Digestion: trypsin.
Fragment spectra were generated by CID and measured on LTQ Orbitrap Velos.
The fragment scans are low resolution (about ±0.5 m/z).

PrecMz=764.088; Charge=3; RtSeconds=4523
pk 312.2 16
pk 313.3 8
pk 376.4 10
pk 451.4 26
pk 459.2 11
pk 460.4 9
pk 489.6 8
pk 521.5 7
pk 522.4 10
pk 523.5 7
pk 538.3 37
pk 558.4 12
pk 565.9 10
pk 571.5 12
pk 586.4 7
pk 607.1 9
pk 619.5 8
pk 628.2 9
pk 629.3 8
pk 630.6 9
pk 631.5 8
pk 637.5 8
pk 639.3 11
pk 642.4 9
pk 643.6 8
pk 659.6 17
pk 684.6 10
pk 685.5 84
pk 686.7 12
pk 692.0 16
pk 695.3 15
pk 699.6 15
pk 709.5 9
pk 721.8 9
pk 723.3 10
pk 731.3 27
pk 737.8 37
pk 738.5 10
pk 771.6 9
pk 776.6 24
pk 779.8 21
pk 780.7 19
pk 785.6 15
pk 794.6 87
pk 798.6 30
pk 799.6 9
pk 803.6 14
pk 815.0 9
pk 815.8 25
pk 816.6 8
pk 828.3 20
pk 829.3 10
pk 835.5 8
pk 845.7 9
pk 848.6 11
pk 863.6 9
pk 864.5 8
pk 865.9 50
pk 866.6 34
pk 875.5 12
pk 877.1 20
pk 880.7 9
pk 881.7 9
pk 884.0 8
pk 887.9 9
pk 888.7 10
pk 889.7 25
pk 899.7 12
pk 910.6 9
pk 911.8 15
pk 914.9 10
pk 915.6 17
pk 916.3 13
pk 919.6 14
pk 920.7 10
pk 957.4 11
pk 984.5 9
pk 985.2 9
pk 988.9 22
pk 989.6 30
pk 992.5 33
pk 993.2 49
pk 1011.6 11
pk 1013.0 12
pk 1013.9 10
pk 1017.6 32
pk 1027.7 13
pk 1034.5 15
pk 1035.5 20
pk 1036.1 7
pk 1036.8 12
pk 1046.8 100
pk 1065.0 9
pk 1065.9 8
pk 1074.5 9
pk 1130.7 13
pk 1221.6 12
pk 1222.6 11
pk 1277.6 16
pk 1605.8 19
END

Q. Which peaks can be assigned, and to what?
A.
451.4: y1 +K(+304.21)
538.3: y2 +S
685.5: y3 +F
798.6: y4 +I
899.7: y5 +T
637.5: y8++ +LM(+15.99)N
776.6: b4
889.7: b5 +I
1017.6: b6 +Q
1130.7: b7 +L
565.9: b7++
1277.6: b8 +M(+15.99)
1605.8: b11 +NTI
803.6: b11++
877.1: b12++ +F
630.6: b8-H2O++
737.8: b10-H2O++
794.6: b11-H2O++
911.8: b13-H2O++
799.6: y4 M+1

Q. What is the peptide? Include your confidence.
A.
1. (+304.21)-EDQVIQLM(+15.99)NTIFSK(+304.21) [confident, 99%]

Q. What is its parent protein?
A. Dolichyl-diphosphooligosaccharide--protein glycosyltransferase subunit 2 (Rpn2, P25235, Rattus norvegicus), residues 230 to 243.

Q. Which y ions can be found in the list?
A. y1, y2, y3, y4, y5 and y8.

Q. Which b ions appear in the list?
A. b4, b5, b6, b7, b8, b11 and b12.

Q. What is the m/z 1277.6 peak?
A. Identity of m/z 1277.6: b8 - the first 8 residues (EDQVIQLM), charge 1+.